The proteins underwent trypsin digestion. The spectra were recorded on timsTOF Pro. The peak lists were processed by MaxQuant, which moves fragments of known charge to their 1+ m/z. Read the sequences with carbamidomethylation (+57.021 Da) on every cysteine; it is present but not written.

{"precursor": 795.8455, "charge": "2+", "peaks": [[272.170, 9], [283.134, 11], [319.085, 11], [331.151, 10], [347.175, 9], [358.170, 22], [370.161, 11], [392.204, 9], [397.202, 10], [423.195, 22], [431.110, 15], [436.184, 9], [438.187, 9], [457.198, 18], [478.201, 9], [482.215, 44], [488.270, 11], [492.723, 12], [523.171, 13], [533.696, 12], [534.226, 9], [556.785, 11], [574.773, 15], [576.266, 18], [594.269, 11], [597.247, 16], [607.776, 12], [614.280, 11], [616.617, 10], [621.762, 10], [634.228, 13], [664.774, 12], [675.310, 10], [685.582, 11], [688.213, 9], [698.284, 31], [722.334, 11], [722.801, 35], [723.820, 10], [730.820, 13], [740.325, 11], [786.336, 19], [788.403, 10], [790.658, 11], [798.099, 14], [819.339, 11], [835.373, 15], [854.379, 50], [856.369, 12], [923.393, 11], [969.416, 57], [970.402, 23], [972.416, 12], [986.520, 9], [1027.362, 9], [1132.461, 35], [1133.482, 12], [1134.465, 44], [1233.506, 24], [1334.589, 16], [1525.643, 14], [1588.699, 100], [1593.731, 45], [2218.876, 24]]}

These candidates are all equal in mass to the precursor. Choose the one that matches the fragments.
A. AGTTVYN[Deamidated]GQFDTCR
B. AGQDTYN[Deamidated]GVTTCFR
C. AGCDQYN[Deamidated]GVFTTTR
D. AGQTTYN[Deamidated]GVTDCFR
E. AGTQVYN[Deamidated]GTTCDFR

D - AGQTTYN[Deamidated]GVTDCFR. Matched b and y ions by option: 1 for A, 2 for B, 0 for C, 9 for D and 6 for E.

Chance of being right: 99%
Peak annotations:
482.215	y3
597.247	y4
698.284	y5
854.379	y7
969.416	y8
1132.461	y9
1233.506	y10
1334.589	y11
358.170	b4
722.801	y12-H2O++